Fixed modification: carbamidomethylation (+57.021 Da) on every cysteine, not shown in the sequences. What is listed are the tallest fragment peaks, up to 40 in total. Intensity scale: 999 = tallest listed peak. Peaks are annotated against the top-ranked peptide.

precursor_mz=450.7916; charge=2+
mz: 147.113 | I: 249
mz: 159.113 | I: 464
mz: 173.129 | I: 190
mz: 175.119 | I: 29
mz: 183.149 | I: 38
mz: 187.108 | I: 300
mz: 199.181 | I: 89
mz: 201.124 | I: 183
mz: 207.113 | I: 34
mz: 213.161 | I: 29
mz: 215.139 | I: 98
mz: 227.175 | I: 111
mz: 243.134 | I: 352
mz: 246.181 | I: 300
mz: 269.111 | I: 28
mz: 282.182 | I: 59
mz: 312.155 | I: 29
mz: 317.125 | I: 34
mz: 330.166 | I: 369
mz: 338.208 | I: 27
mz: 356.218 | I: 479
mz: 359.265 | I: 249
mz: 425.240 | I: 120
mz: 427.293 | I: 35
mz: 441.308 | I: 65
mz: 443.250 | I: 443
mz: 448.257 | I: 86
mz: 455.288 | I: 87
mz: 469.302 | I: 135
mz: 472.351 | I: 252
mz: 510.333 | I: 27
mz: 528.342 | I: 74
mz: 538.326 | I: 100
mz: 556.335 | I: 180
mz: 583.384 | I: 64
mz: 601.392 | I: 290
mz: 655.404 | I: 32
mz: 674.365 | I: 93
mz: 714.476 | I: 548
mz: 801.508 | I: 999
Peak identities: y1 at 147.113, y2 at 246.181, y3 at 359.265, y4 at 472.351, y5 at 601.392, y6 at 714.476, y7 at 801.508, b2 at 187.108, b6 at 655.404, y5-H2O at 583.384, b3-H2O at 282.182, a2 at 159.113, SL-CO internal at 173.129, LL-CO internal at 199.181, SL internal at 201.124, LV internal at 213.161, LE-CO internal at 215.139, LL internal at 227.175, LE internal at 243.134, SLE-H2O internal at 312.155, SLE internal at 330.166, LEL-H2O internal at 338.208, LEL internal at 356.218, SLEL internal at 443.250, ELLV internal at 455.288, LELL internal at 469.302
Assignment: VSLELLVK
Estimated probability: 0.75
Alternatives: VSLELIVK, 0.25
Mass alone cannot separate the I and L versions.
Measured neutral mass: 899.569 Da

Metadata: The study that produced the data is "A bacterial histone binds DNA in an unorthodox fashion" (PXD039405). Conditions of this sample: organism: Bdellovibrio bacteriovorus; material: cells; extract: whole cell extract; method: Q Exactive, HCD, 120 min gradient. Digestion: trypsin. Ion dissociation was performed by HCD.